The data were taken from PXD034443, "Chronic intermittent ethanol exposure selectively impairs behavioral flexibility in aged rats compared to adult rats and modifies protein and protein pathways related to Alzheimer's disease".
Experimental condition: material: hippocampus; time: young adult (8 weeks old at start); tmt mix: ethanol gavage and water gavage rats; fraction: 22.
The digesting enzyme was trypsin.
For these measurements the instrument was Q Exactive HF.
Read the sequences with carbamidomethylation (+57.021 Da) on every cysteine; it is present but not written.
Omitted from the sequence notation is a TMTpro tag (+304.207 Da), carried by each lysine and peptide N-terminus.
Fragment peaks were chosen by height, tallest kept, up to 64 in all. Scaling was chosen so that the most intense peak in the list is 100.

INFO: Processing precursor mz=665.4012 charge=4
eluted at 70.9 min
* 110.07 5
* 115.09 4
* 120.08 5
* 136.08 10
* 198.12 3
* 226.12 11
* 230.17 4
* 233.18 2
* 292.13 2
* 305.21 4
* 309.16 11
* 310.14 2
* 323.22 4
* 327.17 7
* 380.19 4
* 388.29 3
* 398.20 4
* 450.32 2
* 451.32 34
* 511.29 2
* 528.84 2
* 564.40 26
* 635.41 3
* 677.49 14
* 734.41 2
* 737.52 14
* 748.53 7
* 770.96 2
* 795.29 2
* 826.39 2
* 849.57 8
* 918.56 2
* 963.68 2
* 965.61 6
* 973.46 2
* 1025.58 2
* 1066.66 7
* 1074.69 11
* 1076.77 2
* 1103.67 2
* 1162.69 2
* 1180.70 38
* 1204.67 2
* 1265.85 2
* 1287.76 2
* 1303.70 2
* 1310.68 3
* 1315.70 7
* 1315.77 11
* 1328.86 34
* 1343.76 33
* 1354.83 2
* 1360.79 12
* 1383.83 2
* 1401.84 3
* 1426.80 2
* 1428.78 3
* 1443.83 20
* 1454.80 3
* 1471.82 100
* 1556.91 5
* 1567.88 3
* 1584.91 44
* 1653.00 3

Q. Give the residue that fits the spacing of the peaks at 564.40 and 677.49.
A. gap=113.09; residue=leucine or isoleucine (L/I); residue mass=113.08

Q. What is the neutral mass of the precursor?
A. The value is 2657.576 Da, the product of (m/z − 1.00728) and 4.

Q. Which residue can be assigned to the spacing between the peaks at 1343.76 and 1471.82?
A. It works out to 128.06, which fits glutamine (Q) (residue mass 128.06).

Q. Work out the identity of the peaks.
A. y1 451.32, y2 564.40, y3 677.49, y4 748.53, y5 849.57, y7 1074.69, b1 737.52, b3 965.61, b4 1066.66, b5 1180.70, b6 1343.76, b7 1471.82, b8 1584.91, y7-H2O²⁺ 528.84, b5-H2O 1162.69, b7-NH3 1454.80, b8-NH3 1567.88, a6 1315.77, a7 1443.83, a8 1556.91, PQ-CO internal 198.12, PQ internal 226.12, YQ internal 292.13, PQT-H2O internal 309.16, PQT internal 327.17, PQTA internal 398.20, PQTAL internal 511.29, imm Y 136.08, tag ion 305.21

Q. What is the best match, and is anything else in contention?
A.
- KPMTNYQIPQTALLK	very high, 99%